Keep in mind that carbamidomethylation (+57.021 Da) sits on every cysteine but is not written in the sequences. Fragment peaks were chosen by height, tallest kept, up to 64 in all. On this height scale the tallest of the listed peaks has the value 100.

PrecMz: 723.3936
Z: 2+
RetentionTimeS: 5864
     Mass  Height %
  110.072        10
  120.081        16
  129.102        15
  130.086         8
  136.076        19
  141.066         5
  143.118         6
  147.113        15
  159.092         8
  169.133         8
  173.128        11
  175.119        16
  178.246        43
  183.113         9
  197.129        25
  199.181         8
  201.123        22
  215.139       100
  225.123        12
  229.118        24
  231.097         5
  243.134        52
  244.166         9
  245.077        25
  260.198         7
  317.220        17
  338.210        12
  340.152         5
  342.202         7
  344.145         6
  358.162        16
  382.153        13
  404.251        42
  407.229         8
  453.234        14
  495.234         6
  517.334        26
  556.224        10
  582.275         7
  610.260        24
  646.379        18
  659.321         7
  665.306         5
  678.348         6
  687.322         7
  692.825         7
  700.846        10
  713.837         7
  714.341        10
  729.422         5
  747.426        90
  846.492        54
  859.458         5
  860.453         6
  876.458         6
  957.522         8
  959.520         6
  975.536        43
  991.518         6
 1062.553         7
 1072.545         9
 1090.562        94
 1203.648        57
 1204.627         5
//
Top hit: ELLDEVTEISGLK
Confidence: 99%
Modifications: none
Elemental formula: C63H108N14O24
Calculated monoisotopic mass: 1444.7661 Da
Error: +4.5 ppm
Intensity explained: 71%
Bond coverage: 11 of 12
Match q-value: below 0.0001
Order taken from the database: E1-L2
Fragment ions: y1 at 147.11, y2 at 260.20, y3 at 317.22, y4 at 404.25, y5 at 517.33, y6 at 646.38, y7 at 747.43, y8 at 846.49, y9 at 975.54, y10 at 1090.56, y11 at 1203.65, b2 at 243.13, y1-H2O at 129.10, y1-NH3 at 130.09, y7-H2O at 729.42, y9-H2O at 957.52, y10-H2O at 1072.55, b2-H2O at 225.12, b3-H2O at 338.21, b4-H2O at 453.23, b5-H2O at 582.28, a2 at 215.14, internal-VT-CO at 173.13, internal-VT-H2O at 183.11, internal-VT at 201.12, internal-LD at 229.12, internal-TE at 231.10, internal-DE at 245.08, internal-LDE-H2O at 340.15, internal-LLD at 342.20, internal-DEV at 344.15, internal-LDE at 358.16

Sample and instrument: The sample derives from Moorella thermoacetica ATCC 39073. Protein cleavage by trypsin. These are HCD spectra acquired on Orbitrap Fusion Lumos.